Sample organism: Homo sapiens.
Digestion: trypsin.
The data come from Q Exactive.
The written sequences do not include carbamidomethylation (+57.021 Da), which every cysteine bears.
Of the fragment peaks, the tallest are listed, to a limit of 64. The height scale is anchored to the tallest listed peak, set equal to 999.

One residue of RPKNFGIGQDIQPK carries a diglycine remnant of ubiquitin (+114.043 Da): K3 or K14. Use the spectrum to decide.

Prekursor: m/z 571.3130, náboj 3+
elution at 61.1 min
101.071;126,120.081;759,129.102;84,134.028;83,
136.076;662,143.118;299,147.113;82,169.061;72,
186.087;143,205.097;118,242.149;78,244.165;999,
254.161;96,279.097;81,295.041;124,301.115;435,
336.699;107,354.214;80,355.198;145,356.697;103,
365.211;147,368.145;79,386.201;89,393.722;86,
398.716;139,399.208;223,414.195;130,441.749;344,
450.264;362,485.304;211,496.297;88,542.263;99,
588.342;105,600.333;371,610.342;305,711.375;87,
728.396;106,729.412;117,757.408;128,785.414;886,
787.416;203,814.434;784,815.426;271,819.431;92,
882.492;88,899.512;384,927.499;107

Site: K3. Peptide: RPK[GG]NFGIGQDIQPK. Putting the modification on K3 matches y2 at 244.165, y7 at 785.414 and b6 at 814.434; putting it on K14 does not.

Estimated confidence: 99%
Ion assignments: {"101.07": "Imm-Q", "120.08": "Imm-F", "129.10": "y1-H2O", "147.11": "y1", "186.09": "GQ internal", "205.10": "FG internal", "242.15": "IQ internal", "244.17": "y2", "254.16": "b2", "301.12": "GQD internal", "354.21": "y3-H2O", "355.20": "y3-NH3", "398.72": "b6-H2O++", "399.21": "b6-NH3++", "414.20": "IGQD internal", "485.30": "y4", "496.30": "b3", "600.33": "y5", "610.34": "b4", "711.38": "y6-NH3", "728.40": "y6", "729.41": "a5", "757.41": "b5", "785.41": "y7", "814.43": "b6"}